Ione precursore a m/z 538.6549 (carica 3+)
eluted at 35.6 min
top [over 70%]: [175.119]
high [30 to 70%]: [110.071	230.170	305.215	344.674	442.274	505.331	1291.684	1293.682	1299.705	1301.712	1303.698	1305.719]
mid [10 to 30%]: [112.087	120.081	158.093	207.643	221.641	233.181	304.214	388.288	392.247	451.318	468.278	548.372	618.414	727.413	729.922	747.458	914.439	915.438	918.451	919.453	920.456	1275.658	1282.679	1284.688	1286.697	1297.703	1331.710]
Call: [TMTpro]-SLLEMEK[TMTpro]R (fairly confident, 95%)
Molecular formula: C58[13C]14H126N14[15N]4O20S; Calculated mass: 1612.9468 Da; Cleavages seen: 6 of 7; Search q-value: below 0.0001; Source protein: Protein phosphatase 1 regulatory subunit 12A (PPP1R12A, O14974); Location: 978-985; Measured neutral mass: 1612.943 Da; Order taken from the database: M5-E6
Labelled peaks: 175.12 [y1 +R] | 304.21 [y2++ +K[TMTpro]] | 392.25 [b1 +[TMTpro]-S] | 505.33 [b2 +L] | 618.41 [b3 +L] | 747.46 [b4 +E] | 158.09 [y1-NH3] | 112.09 [imm R-NH3] | 305.22 [tag ion]

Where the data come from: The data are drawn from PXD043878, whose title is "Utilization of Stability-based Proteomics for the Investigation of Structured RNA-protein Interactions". Sampled organism(s): Homo sapiens. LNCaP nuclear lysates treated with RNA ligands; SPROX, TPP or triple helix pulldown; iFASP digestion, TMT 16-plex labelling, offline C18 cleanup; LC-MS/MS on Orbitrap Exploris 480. Experimental condition: strain: LNCaP; material: nuclear lysate. The protease used was trypsin. Run on Orbitrap Exploris 480, fragmented with HCD.